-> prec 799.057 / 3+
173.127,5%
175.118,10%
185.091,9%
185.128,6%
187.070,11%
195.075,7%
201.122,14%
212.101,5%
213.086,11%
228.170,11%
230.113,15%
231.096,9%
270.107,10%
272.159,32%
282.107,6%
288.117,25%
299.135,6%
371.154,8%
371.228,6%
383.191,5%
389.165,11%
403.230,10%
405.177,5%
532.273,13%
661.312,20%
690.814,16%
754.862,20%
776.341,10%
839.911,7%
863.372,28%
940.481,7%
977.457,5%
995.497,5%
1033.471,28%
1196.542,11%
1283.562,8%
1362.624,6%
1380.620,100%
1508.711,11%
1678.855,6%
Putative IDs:
1) TGETQSIAVKPSYGLSDEEVER (prob. 98%)
Molecular formula: C101H163N27O40
Share of listed intensity explained: 92%
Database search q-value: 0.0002
Protein match: Chaperone protein DnaK (dnaK, A0A0K2GIK4)
Organism: Nitrospira moscoviensis
Measured neutral mass: 2394.149 Da
Order taken from the database: T1-E3, Q5-I7, A8-V9, G14-L15, V20-E21
Peaks accounted for:
173.127: internal-SI-CO
175.118: y1+
185.091: internal-PS
185.128: internal-IA
187.070: internal-GE
201.122: internal-SI
212.101: internal-TQ-H2O
213.086: internal-ET-H2O
228.170: internal-VK
230.113: internal-TQ
231.096: internal-ET
270.107: b3-H2O+
272.159: internal-SIA
288.117: b3+
371.154: b4-H2O+
371.228: internal-SIAV
389.165: b4+
403.230: y3+
405.177: internal-PSYG
532.273: y4+
661.312: y5+
690.814: y12++
754.862: y13++
776.341: y6+
839.911: y15++
863.372: y7+
995.497: y18-NH3++
1033.471: y9+
1196.542: y10+
1283.562: y11+
1362.624: y12-H2O+
1380.620: y12+
1508.711: y13+

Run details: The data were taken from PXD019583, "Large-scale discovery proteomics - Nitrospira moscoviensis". The material is from Nitrospira moscoviensis. Sample conditions: run type: fraction series; strain: M-1; genome: NZ_CP011801.1; material: cells; medium: NOB mineral salts medium with nitrite; setting: membrane bioreactor, steady state; extract: soluble protein fraction, high pH reversed-phase fractionated; fraction: high pH fraction 2. The peptides come from proteins digested with trypsin. Which instrument? Q Exactive.